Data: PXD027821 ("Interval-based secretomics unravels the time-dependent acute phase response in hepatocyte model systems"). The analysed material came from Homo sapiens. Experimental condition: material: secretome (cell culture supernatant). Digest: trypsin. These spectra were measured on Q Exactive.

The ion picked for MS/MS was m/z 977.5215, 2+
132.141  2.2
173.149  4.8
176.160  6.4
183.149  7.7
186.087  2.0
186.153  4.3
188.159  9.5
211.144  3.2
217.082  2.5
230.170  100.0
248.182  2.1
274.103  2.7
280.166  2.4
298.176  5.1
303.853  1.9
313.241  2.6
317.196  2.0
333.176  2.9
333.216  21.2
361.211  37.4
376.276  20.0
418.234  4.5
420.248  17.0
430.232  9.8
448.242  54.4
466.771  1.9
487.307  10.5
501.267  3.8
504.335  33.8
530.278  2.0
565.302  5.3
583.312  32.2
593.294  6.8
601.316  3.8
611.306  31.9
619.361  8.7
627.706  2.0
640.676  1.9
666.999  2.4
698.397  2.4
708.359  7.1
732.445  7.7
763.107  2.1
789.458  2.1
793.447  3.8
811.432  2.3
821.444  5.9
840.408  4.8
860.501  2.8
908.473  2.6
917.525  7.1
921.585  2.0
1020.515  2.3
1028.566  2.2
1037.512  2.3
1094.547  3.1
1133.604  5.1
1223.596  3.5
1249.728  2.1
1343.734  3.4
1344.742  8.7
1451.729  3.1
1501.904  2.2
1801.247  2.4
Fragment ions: 376.276 = y1, 504.335 = y2, 619.361 = y3, 732.445 = y4, 860.501 = y5, 917.525 = y6, 1133.604 = y8, 1343.734 = y10, 361.211 = b1, 448.242 = b2, 611.306 = b3, 708.359 = b4, 821.444 = b5, 908.473 = b6, 1037.512 = b7, 1094.547 = b8, 487.307 = y2-NH3, 1028.566 = y7-H2O, 430.232 = b2-H2O, 593.294 = b3-H2O, 333.216 = a1, 420.248 = a2, 583.312 = a3, 793.447 = a5, 183.149 = internal PL-CO, 186.087 = internal GQ, 211.144 = internal PL, 217.082 = internal SE, 274.103 = internal SEG, 280.166 = internal PLS-H2O, 298.176 = internal PLS, 230.170 = cleaved tag
Best hit: (+229.16)-MSYPLSEGQLDQK(+229.16)
Match confidence: 0.99
Molecular formula: C80[13C]8H142N18[15N]2O27S
Precursor mass error: +0.1 ppm
Bonds covered: 12 of 12
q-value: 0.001
From protein: Liver carboxylesterase 1 (CES1, P23141)
Precursor neutral mass: 1953.028 Da